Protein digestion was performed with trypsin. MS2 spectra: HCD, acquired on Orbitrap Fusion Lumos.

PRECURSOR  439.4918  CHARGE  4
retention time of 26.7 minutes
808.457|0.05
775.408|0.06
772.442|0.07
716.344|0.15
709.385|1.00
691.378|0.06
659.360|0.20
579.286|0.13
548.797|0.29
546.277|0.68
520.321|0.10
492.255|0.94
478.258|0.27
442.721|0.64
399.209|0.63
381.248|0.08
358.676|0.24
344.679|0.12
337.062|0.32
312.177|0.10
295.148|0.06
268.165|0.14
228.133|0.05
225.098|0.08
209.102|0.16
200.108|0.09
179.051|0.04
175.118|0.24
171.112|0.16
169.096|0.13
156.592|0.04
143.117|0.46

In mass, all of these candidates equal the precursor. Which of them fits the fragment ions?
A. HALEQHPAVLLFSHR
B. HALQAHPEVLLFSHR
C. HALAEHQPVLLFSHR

Answer: A
How many b and y ions match? 15 for A, 12 for B and 12 for C.

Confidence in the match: 0.99
Fragment ions: 143.117: int AV-CO, 156.592: y2(2+), 169.096: int PA, 171.112: int AV, 175.118: y1, 200.108: y3(2+), 209.102: b2, 225.098: int SH, 268.165: int PAV, 295.148: y2-NH3, 312.177: y2, 358.676: b6(2+), 381.248: int PAVL, 399.209: y3, 442.721: b8(2+), 492.255: b9(2+), 546.277: y4, 548.797: b10(2+), 579.286: b5, 659.360: y5, 716.344: b6, 772.442: y6